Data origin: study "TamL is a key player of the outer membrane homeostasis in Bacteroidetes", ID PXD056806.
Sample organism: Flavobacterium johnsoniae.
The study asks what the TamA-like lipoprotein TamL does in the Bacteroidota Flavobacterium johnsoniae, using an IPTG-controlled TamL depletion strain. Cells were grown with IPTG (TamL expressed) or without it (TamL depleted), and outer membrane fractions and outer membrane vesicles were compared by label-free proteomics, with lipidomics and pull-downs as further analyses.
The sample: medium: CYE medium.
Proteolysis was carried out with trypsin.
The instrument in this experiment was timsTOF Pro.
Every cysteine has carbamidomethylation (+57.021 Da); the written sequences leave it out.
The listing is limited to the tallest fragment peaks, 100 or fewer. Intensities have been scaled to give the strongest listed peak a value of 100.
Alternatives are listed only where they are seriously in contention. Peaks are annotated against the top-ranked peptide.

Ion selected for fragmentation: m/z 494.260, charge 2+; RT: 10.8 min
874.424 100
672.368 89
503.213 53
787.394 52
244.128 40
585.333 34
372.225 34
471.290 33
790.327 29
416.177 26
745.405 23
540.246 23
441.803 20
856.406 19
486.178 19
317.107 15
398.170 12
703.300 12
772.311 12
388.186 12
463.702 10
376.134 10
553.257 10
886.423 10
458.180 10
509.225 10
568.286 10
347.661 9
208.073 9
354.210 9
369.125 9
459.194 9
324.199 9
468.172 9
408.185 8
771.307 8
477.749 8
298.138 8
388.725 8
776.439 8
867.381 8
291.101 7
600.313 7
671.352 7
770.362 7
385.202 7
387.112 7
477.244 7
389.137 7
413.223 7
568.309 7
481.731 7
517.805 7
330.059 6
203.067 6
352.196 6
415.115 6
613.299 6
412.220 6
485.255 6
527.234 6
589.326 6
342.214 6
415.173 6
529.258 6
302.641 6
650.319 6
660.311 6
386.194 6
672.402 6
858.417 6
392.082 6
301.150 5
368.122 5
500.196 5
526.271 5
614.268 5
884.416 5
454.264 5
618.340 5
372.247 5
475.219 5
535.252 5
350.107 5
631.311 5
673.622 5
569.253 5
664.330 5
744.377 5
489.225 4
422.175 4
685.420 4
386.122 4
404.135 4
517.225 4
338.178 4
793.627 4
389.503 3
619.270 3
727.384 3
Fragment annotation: 244.128 = y2 | 372.225 = y3 | 471.290 = y4 | 585.333 = y5 | 672.368 = y6 | 787.394 = y7 | 874.424 = y8 | 517.225 = b5 | 744.377 = b7 | 354.210 = y3-H2O | 454.264 = y4-NH3 | 568.309 = y5-NH3 | 770.362 = y7-NH3 | 856.406 = y8-H2O | 298.138 = b3-H2O | 500.196 = b5-NH3 | 412.220 = b8-H2O++ | 489.225 = a5 | 485.255 = precursor-H2O++ | 301.150 = internal-SNV | 317.107 = internal-DSN | 342.214 = internal-NVK | 416.177 = internal-DSNV
Top hit: LSDSNVKPQ
Assignment confidence: 99%
Modified residues: none; Chemical formula: C41H70N12O16; Intensity explained: 44%; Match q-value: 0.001; Protein match: TonB-dependent Receptor Plug Domain (SAMN05444388_101504, A0A1M5GPF1); Species: Flavobacterium johnsoniae; Precursor neutral mass: 986.505 Da; Peptide ends: one end was not made by the enzyme; Residues the ladder does not order: P8-Q9